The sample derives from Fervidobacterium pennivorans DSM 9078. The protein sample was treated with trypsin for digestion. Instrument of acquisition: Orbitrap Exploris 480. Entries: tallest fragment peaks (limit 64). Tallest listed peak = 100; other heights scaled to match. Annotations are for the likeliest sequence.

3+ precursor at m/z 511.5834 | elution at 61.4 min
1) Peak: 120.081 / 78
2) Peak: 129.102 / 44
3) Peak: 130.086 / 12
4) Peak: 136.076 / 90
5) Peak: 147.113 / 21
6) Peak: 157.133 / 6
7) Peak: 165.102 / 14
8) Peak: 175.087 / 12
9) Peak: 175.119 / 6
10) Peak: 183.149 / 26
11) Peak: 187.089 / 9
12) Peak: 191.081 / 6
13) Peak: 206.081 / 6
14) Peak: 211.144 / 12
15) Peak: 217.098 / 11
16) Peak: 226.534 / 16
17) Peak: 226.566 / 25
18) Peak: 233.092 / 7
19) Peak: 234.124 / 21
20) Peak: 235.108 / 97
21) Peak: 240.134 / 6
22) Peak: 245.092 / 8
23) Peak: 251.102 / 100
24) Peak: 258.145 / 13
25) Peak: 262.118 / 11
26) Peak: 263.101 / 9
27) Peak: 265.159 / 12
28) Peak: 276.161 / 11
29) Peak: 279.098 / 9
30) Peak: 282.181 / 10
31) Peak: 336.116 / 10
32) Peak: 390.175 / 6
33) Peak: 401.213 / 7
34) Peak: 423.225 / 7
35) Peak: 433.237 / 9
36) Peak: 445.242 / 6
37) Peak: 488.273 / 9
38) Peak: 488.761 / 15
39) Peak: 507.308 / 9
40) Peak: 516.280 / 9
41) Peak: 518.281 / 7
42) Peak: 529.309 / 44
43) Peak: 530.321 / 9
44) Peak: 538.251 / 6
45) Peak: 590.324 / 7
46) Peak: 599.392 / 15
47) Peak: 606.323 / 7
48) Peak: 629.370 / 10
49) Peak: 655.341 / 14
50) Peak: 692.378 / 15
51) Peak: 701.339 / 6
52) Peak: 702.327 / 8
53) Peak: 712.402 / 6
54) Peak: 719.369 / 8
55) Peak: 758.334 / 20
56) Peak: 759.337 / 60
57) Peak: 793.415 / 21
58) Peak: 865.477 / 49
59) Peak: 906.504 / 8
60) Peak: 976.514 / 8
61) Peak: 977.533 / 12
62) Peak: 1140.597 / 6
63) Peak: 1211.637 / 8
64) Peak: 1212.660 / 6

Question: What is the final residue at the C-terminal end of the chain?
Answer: It is lysine (K).

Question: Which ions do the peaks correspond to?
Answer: 120.081 (imm(F)); 129.102 (y1-H2O); 130.086 (y1-NH3); 136.076 (imm(Y)); 147.113 (y1); 251.102 (a2); 258.145 (y2-H2O); 279.098 (b2); 390.175 (internal-NFQ); 433.237 (y7++); 488.273 (y8-H2O++); 488.761 (y8-NH3++); 518.281 (y4); 655.341 (y5); 719.369 (internal-PIHLEE); 865.477 (y7); 976.514 (y8-NH3); 1140.597 (y9)

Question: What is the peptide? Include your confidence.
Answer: DYNFQPIHLEEK [99%]

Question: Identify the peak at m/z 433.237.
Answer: The annotation at m/z 433.237 is y7++, which stands for the last 7 residues (PIHLEEK), charge 2+.

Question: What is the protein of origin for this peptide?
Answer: Histidine ammonia-lyase (Ferpe_0368, H9UAG5), residues 184 to 195.

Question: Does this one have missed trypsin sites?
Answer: There are none.